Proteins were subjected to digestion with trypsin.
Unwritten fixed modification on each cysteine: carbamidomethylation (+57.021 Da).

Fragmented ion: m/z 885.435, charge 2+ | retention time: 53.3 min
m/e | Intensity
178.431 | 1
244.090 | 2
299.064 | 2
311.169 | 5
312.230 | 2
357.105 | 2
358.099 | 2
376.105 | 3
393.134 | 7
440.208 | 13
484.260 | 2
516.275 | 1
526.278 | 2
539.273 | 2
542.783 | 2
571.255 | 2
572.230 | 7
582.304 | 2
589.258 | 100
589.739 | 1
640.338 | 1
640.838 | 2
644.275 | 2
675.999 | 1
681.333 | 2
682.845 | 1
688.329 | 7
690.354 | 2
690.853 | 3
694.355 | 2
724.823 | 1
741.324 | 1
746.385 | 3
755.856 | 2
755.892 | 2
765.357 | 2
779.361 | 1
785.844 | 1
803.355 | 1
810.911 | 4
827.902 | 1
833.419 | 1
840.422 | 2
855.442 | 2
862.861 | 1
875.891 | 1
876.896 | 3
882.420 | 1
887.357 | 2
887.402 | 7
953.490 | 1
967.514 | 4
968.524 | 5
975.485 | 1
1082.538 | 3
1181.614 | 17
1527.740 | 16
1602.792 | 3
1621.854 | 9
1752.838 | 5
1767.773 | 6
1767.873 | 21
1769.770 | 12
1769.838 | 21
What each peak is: y5 = 589.258, y6 +V = 688.329, y7 +D = 803.355, y13 = 1527.740, b8 = 967.514, b8++ = 484.260, b9 +D = 1082.538, b10 +V = 1181.614, b13++ +PVN = 746.385, b14++ +E = 810.911, y5-H2O = 571.255, y5-NH3 = 572.230, y13-NH3++ = 755.856, b10-H2O++ = 582.304, b14-H2O = 1602.792, int. NE = 244.090, int. PVN = 311.169, int. PVNE = 440.208
Best match: ELPTREQIDVPVNEM (90%)
Theoretical neutral mass: 1768.8665 Da
Explained intensity: 55%
Backbone bonds with an ion: 6 of 14
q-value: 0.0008
Precursor neutral mass: 1768.855 Da
Peptide ends: one end was not made by the enzyme
Order taken from the database: E1-L2, P3-I8, P11-N13